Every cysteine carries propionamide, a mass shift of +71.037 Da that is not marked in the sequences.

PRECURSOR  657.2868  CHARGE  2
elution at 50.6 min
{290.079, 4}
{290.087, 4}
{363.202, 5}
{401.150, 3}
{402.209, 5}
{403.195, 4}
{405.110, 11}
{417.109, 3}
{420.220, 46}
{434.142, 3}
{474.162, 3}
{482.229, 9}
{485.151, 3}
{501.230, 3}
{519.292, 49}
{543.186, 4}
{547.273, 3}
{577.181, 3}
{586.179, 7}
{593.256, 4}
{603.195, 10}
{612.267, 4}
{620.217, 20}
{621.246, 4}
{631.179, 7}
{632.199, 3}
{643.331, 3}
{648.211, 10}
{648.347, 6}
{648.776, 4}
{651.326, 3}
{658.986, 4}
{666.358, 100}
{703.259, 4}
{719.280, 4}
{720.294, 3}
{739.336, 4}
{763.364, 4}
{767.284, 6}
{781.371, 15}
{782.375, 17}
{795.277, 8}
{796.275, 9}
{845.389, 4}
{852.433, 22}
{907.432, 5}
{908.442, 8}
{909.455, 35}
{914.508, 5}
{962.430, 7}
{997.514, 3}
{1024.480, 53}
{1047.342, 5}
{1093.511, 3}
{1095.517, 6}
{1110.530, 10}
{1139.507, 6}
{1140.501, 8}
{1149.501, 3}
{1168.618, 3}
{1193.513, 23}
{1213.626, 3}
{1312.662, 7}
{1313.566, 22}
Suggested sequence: CDDGWFVGTSR
ID confidence: 99%
Not ruled out: none
Modified residues: only the fixed ones
Elemental formula: C56H80N16O19S
Precursor error: +6.4 ppm
Share of listed intensity explained: 64%
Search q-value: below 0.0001
Measured neutral mass: 1312.559 Da
Order taken from the database: T9-R11
Assignments: 363.202 y3, 420.220 y4, 519.292 y5, 666.358 y6, 852.433 y7, 909.455 y8, 1024.480 y9, 1139.507 y10, 290.079 b2, 405.110 b3, 648.211 b5, 795.277 b6, 402.209 y4-H2O, 403.195 y4-NH3, 648.347 y6-H2O, 620.217 a5, 767.284 a6, 648.776 parent-NH3++, 1313.566 parent, 474.162 internal-DDGW, 1140.501 y10 13C

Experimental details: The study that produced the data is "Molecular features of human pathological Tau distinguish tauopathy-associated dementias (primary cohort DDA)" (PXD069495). Organism of origin: Homo sapiens. Enzymatic digestion was performed using trypsin. Data were collected on timsTOF Pro.